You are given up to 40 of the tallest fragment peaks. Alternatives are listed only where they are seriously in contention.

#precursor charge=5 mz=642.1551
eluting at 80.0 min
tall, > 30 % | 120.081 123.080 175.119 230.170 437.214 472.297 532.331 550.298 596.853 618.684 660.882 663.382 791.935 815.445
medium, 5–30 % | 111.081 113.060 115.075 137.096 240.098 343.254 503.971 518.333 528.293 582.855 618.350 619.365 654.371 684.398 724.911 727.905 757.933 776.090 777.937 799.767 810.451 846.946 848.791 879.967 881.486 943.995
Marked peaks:
532.331 b(5)++
120.081 imm. F
596.853 b(6)++
230.170 cleaved tag
660.882 b(7)++
550.298 y(4)
437.214 y(3)
815.445 y(11)++
663.382 y(5)
472.297 b(2)
175.119 y(1)
879.967 y(12)++
810.451 y(6)
757.933 y(10)++
799.767 b(14)+++
776.090 b(13)+++
724.911 b(8)++
846.946 b(10)++
619.365 b(3)
343.254 b(1)
848.791 b(15)+++
684.398 y(9)++
943.995 y(13)++
881.486 y(7)
Possible sequences: {"[TMT6plex]-IEFSK[TMT6plex]EQQEDFK[TMT6plex]EAFLLFDR": "99%"}
Modified residues: a TMT 6/10/11-plex tag on the N-terminus, a TMT 6/10/11-plex tag on K5 and a TMT 6/10/11-plex tag on K12
Formula: C140[13C]12H231N30[15N]3O42
Calculated mass: 3205.7268 Da
Error: +3.8 ppm
Matched intensity: 73%
Cleavages seen: 16 of 19
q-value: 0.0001
Source protein: Myosin light chain 1/3, skeletal muscle isoform (Myl1, P05977)
Position in protein: 39-58
Organism: Mus musculus
Order not fixed by the main ion series: S4-K5, K12-E13, F18-D19

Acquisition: Material from Mus musculus was analysed. Experimental condition: strain: C57BL/6J; material: quadriceps muscle; extract: TiO2 phosphopeptide enrichment (acetyl-lysine flow-through); sex: male; mixed groups: young, aged, aged + Corylin, pooled reference. Peptides were produced with trypsin as the protease. Acquired on Orbitrap Fusion Lumos.